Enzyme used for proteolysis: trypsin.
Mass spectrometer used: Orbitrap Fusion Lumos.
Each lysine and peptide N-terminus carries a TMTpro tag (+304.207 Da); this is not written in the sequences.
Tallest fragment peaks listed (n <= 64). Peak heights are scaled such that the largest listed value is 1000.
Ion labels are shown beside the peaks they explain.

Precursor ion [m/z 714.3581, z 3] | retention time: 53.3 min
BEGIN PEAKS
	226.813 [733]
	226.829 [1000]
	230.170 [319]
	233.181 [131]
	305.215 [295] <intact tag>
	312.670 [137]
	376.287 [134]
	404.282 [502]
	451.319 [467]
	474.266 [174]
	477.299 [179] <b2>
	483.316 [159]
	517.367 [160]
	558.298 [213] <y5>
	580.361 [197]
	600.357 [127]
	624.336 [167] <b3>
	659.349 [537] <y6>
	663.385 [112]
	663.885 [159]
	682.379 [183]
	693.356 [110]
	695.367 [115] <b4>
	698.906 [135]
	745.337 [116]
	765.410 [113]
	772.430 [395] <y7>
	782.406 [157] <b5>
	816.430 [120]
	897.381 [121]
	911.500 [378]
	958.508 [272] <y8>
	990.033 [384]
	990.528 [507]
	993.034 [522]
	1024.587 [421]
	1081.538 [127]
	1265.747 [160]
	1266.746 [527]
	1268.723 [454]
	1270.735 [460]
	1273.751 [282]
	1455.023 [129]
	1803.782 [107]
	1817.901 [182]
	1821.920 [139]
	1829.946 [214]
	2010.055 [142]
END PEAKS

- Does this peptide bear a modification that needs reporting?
  Yes. Modification list: oxidation on M3.

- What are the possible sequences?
  TAM[+15.9949]ASGESQWITSPQAR
Confidence: firm, 99%

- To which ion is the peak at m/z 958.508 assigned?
  The ion at m/z 958.508 is y8, corresponding to the last 8 residues (WITSPQAR), charge 1+.

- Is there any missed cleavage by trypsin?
  It has none.